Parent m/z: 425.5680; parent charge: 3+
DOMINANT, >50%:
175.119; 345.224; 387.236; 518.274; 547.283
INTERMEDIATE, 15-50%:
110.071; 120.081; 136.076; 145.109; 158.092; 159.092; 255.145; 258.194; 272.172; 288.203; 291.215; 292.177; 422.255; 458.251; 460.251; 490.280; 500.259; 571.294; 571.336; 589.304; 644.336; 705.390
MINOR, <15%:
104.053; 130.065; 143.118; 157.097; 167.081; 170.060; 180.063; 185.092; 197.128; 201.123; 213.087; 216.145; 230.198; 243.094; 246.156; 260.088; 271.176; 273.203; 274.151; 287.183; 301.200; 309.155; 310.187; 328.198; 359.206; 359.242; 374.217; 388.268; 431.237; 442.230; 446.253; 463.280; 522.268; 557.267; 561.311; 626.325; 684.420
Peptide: [iTRAQ4plex]-IEMLPSDGLR
Match confidence: 0.99
PTMs: an iTRAQ 4-plex tag on the N-terminus | Chemical formula: C52[13C]3H95N14[15N]O17S | Calculated monoisotopic mass: 1273.6822 Da | Error: -0.0 ppm | Bond coverage: 9 of 9 | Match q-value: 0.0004 | Precursor neutral mass: 1273.682 Da
Fragment ions:
- 175.119: y1
- 387.236: b2
- 345.224: y3
- 518.274: b3
- 547.283: y5
- 288.203: y2
- 145.109: cleaved tag
- 644.336: y6
- 490.280: a3
- 158.092: y1-NH3
- 460.251: y4
- 258.194: b1
- 626.325: y6-H2O
- 271.176: y2-NH3
- 104.053: imm(M)
- 328.198: y3-NH3
- 157.097: internal-PS-CO
- 359.242: a2
- 260.088: internal-SDG
- 185.092: internal-PS
- 167.081: internal-PS-H2O
- 230.198: a1

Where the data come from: Origin (species): Mus musculus. Conditions of this sample: material: sperm; itraq mix: Cmtm4 knockout and wild type. Digestion: trypsin. Spectra were acquired on Q Exactive.